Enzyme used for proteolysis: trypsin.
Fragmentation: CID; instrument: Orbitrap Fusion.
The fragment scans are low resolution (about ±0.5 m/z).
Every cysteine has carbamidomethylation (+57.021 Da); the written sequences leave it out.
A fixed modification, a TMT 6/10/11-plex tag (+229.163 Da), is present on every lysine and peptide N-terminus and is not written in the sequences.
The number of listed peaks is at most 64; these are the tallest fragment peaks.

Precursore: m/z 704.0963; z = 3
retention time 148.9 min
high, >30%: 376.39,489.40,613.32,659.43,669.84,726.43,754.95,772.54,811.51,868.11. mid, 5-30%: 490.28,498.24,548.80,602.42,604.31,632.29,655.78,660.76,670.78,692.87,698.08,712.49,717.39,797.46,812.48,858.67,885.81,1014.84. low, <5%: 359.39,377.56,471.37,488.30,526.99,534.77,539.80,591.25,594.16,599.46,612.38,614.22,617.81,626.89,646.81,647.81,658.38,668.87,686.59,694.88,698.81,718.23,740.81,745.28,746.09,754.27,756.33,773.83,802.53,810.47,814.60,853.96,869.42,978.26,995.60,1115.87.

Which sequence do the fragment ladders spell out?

The precursor's neutral mass is 2109.267 Da, given m/z 704.0963 and charge 3+.

The y-ion series, read from the C-terminus, with a start of 19.018 (water plus a proton):
y1 376.39: +357.37 = K(+229.16)
y2 489.40: +113.01 = L/I
y3 602.42: +113.02 = L/I
y4 659.43: +57.01 = G
y5 772.54: +113.11 = L/I
y6 885.81: +113.27 = L/I
y7 1014.84: +129.03 = E
y8 1115.87: +101.03 = T
Gap between the last y ion and the whole peptide (MH+): 994.40 = an unresolved gap

From the N-terminus, the b series, with one proton (1.007) as its origin:
b(n) 632.29: +631.28 = an unresolved gap
b(n) 858.67: +226.38 = possibly E + P, or L/I + L/I (order not shown)
b(n) 995.60: +136.93 = H

Sequence with mass gaps: [gap 631.28][gap 226.38]HTELLGLLK. Any L could be I.

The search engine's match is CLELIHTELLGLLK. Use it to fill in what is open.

(tmt)-C(cam)LE weighs 631.320, for the gap of 631.28.
LI weighs 226.168, for the gap of 226.38.
Calculated mass 2109.264 Da; observed 2109.267 Da.

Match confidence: near certain, 99%
Fragment matches: 376.39 -> y1+, 377.56 -> y1+ isotope, 471.37 -> y2-H2O+, 489.40 -> y2+, 490.28 -> y2+ isotope, 498.24 -> b6++, 548.80 -> b7++, 602.42 -> y3+, 604.31 -> a3+ or b8-H2O++, 613.32 -> b8++, 626.89 -> y9++, 632.29 -> b3+, 659.43 -> y4+, 669.84 -> b9++, 698.08 -> precursor-H2O+++, 717.39 -> a4+ or b10-H2O++, 726.43 -> b10++, 754.95 -> b11++, 772.54 -> y5+, 811.51 -> b12++, 858.67 -> b5+, 868.11 -> b13++, 885.81 -> y6+, 995.60 -> b6+, 1014.84 -> y7+, 1115.87 -> y8+